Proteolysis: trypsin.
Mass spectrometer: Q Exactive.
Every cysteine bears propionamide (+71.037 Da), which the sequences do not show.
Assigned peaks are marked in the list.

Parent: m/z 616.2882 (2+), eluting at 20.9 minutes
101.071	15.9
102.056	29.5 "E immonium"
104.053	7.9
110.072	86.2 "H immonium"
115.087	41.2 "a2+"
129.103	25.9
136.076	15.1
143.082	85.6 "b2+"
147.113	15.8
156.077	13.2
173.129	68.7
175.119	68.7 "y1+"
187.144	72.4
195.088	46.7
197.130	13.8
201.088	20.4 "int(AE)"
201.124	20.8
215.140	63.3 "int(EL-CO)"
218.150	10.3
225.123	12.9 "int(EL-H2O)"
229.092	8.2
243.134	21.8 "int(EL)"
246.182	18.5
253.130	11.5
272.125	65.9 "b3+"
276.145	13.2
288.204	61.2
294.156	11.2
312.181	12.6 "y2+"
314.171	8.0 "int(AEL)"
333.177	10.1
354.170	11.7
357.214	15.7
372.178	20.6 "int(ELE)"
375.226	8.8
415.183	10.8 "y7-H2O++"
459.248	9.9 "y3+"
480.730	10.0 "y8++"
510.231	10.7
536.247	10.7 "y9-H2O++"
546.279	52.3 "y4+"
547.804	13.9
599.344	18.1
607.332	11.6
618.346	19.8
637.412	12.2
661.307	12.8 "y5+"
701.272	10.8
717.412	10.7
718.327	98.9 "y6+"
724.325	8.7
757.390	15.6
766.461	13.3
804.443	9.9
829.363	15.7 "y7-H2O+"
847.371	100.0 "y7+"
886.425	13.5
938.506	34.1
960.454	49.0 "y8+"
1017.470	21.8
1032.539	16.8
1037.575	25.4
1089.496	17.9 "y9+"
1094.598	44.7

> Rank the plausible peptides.
AAELEGDSFHR
Probability correct: 99%
Competing matches: nothing close
Another precursor seems to contribute: HGVGDEHIVLR/2 at m/z 616.33, with b2+ 195.088, y2+ 288.204, b3+ 294.156, y5+ 637.412, y6+ 766.461, y8+ 938.506, y9+ 1037.575, y10+ 1094.598